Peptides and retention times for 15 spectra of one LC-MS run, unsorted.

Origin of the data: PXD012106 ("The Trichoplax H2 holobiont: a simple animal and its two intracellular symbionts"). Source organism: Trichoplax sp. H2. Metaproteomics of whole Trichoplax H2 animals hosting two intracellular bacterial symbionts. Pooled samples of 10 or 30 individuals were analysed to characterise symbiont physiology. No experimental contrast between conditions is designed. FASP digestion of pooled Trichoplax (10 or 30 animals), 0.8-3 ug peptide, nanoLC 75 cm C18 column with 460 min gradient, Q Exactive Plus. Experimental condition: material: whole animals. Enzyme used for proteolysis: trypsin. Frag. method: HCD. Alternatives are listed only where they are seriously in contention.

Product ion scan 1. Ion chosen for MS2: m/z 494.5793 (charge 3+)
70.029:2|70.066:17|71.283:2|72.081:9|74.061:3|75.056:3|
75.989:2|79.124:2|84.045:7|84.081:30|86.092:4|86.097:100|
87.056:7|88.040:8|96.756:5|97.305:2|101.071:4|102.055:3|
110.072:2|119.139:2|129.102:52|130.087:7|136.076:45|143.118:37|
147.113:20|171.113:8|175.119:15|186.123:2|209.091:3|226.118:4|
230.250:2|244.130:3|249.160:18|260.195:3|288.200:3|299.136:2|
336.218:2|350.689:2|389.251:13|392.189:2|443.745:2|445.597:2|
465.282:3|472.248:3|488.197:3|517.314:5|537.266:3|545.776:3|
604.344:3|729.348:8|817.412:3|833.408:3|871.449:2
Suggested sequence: LYDKEDNSQTLR, 0.99
Identified fragments: 86.097 imm. L/I, 136.076 imm. Y, 84.081 imm. K-NH3, 249.160 a2, 175.119 y1, 389.251 y3, 88.040 imm. D, 87.056 imm. N, 84.045 imm. E-H2O, 517.314 y4, 101.071 imm. Q, 244.130 int DK, 537.266 y9-NH3++, 488.197 int DKED, 833.408 y7, 604.344 y5, 102.055 imm. E, 288.200 y2, 74.061 imm. T, 545.776 y9++, 392.189 b3, 350.689 y6-H2O++, 186.123 y3-H2O++
Elution time: 54.3 minutes

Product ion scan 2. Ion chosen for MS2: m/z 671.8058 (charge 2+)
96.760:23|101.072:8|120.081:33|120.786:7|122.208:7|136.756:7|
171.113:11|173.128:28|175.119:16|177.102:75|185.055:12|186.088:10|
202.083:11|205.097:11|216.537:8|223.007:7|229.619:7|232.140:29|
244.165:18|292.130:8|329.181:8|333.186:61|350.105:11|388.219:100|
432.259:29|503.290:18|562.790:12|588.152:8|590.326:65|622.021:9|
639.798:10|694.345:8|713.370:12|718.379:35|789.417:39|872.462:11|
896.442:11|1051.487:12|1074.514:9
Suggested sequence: GFSDM(+15.99)AQSAVTGR, 0.99
Identified fragments: 177.102 a2, 590.326 y6, 333.186 y3, 789.417 y8, 718.379 y7, 120.081 imm. F, 232.140 y2, 432.259 y4, 503.290 y5, 175.119 y1, 1051.487 y10, 205.097 b2, 171.113 int AV, 872.462 y9-CH4SO, 1074.514 y11-CH4SO, 292.130 b3, 101.072 imm. Q, 329.181 int AVTG
Elution time: 104.9 minutes

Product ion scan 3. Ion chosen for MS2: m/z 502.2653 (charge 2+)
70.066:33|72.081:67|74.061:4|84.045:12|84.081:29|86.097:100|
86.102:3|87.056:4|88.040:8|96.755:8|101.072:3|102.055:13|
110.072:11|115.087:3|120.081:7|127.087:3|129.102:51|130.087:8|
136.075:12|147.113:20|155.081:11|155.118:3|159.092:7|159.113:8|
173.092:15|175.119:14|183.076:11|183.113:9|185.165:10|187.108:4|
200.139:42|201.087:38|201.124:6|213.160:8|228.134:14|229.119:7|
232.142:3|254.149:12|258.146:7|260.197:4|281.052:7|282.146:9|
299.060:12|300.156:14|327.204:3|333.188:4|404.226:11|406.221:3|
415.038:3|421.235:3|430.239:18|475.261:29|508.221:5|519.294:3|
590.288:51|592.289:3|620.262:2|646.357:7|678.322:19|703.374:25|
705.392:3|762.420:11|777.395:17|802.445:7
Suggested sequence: SGPGSVLMQK, 0.99
Identified fragments: 86.097 imm. L/I, 72.081 imm. V, 129.102 y1-H2O, 70.066 imm. P, 84.081 imm. K-NH3, 147.113 y1, 430.239 y8++, 84.045 imm. Q-NH3, 762.420 y7, 130.087 y1-NH3, 258.146 y2-NH3, 421.235 y8-H2O++, 101.072 imm. Q, 519.294 y4, 705.392 y6
Elution time: 91.0 minutes

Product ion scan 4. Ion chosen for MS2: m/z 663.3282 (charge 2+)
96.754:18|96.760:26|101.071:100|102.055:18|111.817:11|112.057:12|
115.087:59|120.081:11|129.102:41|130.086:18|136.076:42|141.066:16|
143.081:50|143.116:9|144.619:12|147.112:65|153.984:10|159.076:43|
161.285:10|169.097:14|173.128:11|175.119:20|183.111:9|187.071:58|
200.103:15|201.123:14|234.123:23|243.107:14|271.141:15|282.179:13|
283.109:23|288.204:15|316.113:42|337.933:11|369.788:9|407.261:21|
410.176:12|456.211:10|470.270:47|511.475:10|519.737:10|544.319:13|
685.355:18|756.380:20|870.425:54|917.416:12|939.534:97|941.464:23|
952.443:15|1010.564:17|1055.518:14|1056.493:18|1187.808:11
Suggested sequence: AAQNANAYDFIK, 0.99
Identified fragments: 101.071 imm. Q, 147.112 y1, 115.087 a2, 870.425 y7, 143.081 b2, 136.076 imm. Y, 129.102 y1-H2O, 941.464 y8, 407.261 y3, 756.380 y6, 130.086 y1-NH3, 685.355 y5, 271.141 b3, 1055.518 y9, 120.081 imm. F
Elution time: 144.4 minutes

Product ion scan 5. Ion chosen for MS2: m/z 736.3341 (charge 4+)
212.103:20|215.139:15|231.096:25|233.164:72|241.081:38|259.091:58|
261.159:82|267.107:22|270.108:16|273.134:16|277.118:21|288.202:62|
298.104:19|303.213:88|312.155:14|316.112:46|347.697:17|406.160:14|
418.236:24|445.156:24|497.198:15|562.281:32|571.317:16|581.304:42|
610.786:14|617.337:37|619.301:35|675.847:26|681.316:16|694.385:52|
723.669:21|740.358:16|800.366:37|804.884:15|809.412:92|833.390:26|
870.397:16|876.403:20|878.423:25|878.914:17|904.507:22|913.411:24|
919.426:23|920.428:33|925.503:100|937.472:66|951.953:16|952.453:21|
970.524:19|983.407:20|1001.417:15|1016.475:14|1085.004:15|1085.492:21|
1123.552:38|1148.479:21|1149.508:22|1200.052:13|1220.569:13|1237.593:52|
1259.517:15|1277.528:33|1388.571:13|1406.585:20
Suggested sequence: DAEEVTEHEFFEEINWQDLYDRK, 0.99
Identified fragments: 809.412 y6, 303.213 y2, 937.472 y7, 259.091 int EE, 694.385 y5, 1237.593 y9, 316.112 b3, 581.304 y4, 241.081 int EE-H2O, 1123.552 y8, 800.366 y18+++, 619.301 y9++, 562.281 y8++, 833.390 y19+++, 675.847 y10++, 231.096 int TE, 878.423 y13++, 418.236 y3, 445.156 b4, 919.426 y21+++, 267.107 int EH, 952.453 y14++ isotope, 277.118 int EF, 723.669 y16+++, 876.403 y20+++, 298.104 b3-H2O, 347.697 y5++, 951.953 y14++, 740.358 y11++, 804.884 y12++, 497.198 int TEHE, 1085.004 y16++, 1016.475 y15++, 610.786 y9-NH3++, 406.160 int FEE, 1200.052 y18++, 1220.569 y9-NH3
Elution time: 390.3 minutes

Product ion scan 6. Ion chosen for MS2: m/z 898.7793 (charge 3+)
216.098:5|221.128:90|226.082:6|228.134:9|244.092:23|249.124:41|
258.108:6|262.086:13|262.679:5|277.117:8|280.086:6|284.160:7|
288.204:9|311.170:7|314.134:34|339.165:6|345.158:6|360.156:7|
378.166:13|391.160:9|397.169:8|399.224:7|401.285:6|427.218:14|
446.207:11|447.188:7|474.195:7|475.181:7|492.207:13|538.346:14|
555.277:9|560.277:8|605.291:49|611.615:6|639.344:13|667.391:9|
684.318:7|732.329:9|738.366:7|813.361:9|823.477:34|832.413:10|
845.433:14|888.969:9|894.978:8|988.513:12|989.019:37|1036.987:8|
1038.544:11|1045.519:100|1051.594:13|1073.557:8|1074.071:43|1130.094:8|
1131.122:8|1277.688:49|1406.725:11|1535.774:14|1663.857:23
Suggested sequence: TFENLPSEIGAEEPEEVGVEHLLR, 0.99
Identified fragments: 1045.519 y19++, 221.128 a2, 605.291 b5, 1277.688 y11, 249.124 b2, 314.134 int PSE, 823.477 y7, 244.092 int EN, 1663.857 y15, 1535.774 y13, 427.218 int LPSE, 538.346 y4, 1051.594 y9, 492.207 b4, 639.344 y11++, 378.166 b3, 1406.725 y12, 832.413 y15++, 288.204 y2, 667.391 y5, 555.277 int PSEIGA, 888.969 y16++, 228.134 int NL, 391.160 int FEN, 277.117 int FE, 474.195 b4-H2O, 360.156 b3-H2O, 475.181 b4-NH3, 226.082 int EN-H2O, 258.108 int GAE, 401.285 y3, 216.098 int EN-CO
Elution time: 370.7 minutes

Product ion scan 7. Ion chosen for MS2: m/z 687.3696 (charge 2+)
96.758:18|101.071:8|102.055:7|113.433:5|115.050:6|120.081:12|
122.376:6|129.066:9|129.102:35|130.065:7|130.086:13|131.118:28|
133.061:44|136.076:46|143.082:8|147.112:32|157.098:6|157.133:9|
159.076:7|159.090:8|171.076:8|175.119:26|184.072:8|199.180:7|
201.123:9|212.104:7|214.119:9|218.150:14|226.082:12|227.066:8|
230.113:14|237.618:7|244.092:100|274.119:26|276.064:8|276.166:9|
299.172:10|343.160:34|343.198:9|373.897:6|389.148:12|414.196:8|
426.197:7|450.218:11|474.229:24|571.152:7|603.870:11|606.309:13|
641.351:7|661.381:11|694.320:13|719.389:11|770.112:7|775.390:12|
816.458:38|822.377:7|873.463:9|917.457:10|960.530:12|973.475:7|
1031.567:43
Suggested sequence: DQVAQLLGVSTDK, 0.99
Identified fragments: 244.092 b2, 1031.567 y10, 129.102 y1-H2O, 343.160 b3, 147.112 y1, 606.309 y6, 130.086 y1-NH3, 226.082 b2-H2O, 960.530 y9, 719.389 y7, 450.218 y4, 299.172 int QVA, 101.071 imm. Q, 227.066 b2-NH3, 414.196 b4
Elution time: 217.3 minutes

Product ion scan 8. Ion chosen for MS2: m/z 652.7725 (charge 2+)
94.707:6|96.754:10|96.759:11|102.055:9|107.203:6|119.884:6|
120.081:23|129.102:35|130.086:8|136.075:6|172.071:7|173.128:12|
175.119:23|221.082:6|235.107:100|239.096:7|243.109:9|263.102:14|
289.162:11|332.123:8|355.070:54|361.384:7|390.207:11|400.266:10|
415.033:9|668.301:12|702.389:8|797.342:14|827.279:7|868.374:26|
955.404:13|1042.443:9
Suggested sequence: DFSSAEDYTGGR, 0.99
Identified fragments: 235.107 a2, 868.374 y8, 120.081 imm. F, 175.119 y1, 263.102 b2, 797.342 y7, 955.404 y9, 668.301 y6, 289.162 y3, 390.207 y4, 102.055 imm. E, 1042.443 y10, 332.123 b3-H2O, 136.075 imm. Y
Elution time: 121.1 minutes

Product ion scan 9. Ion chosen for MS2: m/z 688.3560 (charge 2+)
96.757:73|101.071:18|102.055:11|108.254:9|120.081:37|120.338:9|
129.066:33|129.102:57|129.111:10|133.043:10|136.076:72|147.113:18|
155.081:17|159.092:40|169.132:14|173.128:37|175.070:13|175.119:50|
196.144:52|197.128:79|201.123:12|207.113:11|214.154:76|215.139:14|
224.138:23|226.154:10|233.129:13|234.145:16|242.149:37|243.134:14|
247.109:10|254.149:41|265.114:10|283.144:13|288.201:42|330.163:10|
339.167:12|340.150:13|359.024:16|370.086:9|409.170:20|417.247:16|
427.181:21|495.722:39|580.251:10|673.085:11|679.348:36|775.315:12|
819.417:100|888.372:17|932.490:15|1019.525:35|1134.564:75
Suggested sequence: QIDSISSLDEIR, 0.99
Identified fragments: 819.417 y7, 214.154 a2, 1134.564 y10, 175.119 y1, 288.201 y2, 242.149 b2, 679.348 parent-H2O++, 1019.525 y9, 224.138 b2-H2O, 427.181 b4-NH3, 101.071 a1, 417.247 y3, 932.490 y8, 340.150 b3-NH3, 339.167 b3-H2O, 102.055 imm. E
Elution time: 197.5 minutes

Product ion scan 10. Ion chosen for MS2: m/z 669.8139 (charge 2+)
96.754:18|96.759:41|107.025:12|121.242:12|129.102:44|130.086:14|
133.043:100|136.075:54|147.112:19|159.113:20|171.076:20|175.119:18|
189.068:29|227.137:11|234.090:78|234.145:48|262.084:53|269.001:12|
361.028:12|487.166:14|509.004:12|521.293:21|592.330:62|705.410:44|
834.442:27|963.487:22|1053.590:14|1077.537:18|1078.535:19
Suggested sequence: C(+57.02)TNEEIASTVSK, 0.99
Identified fragments: 133.043 a1, 234.090 a2, 592.330 y6, 262.084 b2, 234.145 y2, 705.410 y7, 129.102 y1-H2O, 834.442 y8, 963.487 y9, 521.293 y5, 1078.535 y10 isotope, 147.112 y1, 1077.537 y10, 130.086 y1-NH3, 487.166 b4-H2O
Elution time: 70.3 minutes

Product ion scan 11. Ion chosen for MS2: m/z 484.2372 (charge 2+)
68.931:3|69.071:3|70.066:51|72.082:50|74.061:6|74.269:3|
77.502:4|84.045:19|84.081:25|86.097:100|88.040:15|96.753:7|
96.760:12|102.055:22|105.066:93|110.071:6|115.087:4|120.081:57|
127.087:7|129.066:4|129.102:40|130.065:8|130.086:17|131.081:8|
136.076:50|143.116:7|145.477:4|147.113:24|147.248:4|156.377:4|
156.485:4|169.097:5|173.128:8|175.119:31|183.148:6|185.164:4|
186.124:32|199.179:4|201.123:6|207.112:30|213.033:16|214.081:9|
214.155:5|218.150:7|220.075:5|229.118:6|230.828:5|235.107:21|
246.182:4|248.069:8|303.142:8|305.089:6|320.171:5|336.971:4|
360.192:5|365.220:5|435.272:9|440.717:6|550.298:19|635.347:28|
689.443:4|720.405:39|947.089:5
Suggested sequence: SC(+57.02)GIDIFR, 0.99
Identified fragments: 86.097 imm. L/I, 120.081 imm. F, 720.405 y6, 175.119 y1, 550.298 y4, 88.040 imm. D, 435.272 y3, 248.069 b2, 305.089 b3, 440.717 y7++, 220.075 a2
Elution time: 171.8 minutes

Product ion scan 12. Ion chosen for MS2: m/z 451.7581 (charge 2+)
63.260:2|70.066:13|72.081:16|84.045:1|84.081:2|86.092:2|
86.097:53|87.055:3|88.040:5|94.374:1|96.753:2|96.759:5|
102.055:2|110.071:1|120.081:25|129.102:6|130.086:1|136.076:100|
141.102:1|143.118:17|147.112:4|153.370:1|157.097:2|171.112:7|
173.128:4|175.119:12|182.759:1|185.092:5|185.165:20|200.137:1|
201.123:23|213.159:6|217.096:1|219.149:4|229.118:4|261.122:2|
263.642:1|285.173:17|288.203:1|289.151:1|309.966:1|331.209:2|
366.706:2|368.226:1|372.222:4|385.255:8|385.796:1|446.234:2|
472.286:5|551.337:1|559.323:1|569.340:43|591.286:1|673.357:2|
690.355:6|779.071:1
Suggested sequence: GLYPSPLR, 0.99
Identified fragments: 136.076 imm. Y, 86.097 imm. L/I, 569.340 y5, 285.173 y5++, 143.118 a2, 70.066 imm. P, 175.119 y1, 385.255 y3, 171.112 b2, 472.286 y4, 185.092 int PS, 366.706 y6++, 157.097 int PS-CO, 261.122 int YP, 288.203 y2, 368.226 y3-NH3
Elution time: 143.2 minutes

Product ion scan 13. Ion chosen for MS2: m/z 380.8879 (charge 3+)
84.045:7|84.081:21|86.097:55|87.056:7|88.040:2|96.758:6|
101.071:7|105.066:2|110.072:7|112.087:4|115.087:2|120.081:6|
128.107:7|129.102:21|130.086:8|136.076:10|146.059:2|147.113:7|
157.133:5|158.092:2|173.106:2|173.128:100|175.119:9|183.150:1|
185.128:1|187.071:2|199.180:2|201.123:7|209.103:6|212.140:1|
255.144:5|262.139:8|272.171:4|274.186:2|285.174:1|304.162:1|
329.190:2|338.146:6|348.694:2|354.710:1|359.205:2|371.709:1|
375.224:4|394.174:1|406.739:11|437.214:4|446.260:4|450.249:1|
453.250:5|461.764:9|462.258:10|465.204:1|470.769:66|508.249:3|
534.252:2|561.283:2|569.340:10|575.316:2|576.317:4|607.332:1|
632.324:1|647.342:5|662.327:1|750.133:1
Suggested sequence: SIQSRPISPR, 0.99
Identified fragments: 173.128 a2, 470.769 y8++, 86.097 imm. L/I, 406.739 y7++, 569.340 y5, 462.258 y8-NH3++, 175.119 y1, 461.764 y8-H2O++, 101.071 imm. Q, 201.123 b2, 84.045 imm. Q-NH3, 255.144 y2-NH3, 272.171 y2, 112.087 imm. R-NH3, 158.092 y1-NH3, 359.205 y3, 285.174 y5++, 354.710 y6-NH3++
Elution time: 49.3 minutes

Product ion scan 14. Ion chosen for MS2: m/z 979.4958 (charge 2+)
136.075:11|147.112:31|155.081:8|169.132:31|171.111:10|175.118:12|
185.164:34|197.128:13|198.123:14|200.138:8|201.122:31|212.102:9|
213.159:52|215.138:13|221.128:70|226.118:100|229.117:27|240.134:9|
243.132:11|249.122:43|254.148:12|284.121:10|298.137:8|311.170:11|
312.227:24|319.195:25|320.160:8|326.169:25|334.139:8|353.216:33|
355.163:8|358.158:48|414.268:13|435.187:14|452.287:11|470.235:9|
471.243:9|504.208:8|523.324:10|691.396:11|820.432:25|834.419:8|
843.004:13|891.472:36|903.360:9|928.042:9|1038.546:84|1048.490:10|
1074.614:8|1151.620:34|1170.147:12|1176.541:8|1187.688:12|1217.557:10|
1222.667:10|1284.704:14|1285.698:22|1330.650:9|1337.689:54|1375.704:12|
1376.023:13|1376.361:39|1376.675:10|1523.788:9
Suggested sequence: TFADSVDALFAETSALTAK, 0.99
Identified fragments: 1038.546 y10, 221.128 a2, 1337.689 y13, 249.122 b2, 891.472 y9, 1151.620 y11, 201.122 y2-NH3, 147.112 y1, 319.195 y3, 820.432 y8, 435.187 b4, 414.268 y4-H2O, 691.396 y7, 1222.667 y12, 1523.788 y15, 200.138 y2-H2O, 320.160 b3, 334.139 int FAD, 504.208 b5-H2O
Elution time: 399.0 minutes

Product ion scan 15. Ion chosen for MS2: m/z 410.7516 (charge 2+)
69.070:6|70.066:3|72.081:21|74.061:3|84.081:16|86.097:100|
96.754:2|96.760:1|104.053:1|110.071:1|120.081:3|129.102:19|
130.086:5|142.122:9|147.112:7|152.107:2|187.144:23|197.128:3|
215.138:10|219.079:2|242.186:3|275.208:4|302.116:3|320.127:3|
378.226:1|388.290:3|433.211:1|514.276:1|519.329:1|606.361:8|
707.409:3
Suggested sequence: ITSMIKK, 0.99
Identified fragments: 86.097 imm. L/I, 187.144 a2, 129.102 y1-H2O, 84.081 imm. K-NH3, 215.138 b2, 606.361 y5, 147.112 y1, 130.086 y1-NH3, 275.208 y2, 74.061 imm. T, 242.186 int IK, 302.116 int TSM-H2O, 320.127 int TSM, 197.128 b2-H2O, 388.290 y3, 707.409 y6, 219.079 int SM, 104.053 imm. M, 433.211 b4, 519.329 y4
Elution time: 44.7 minutes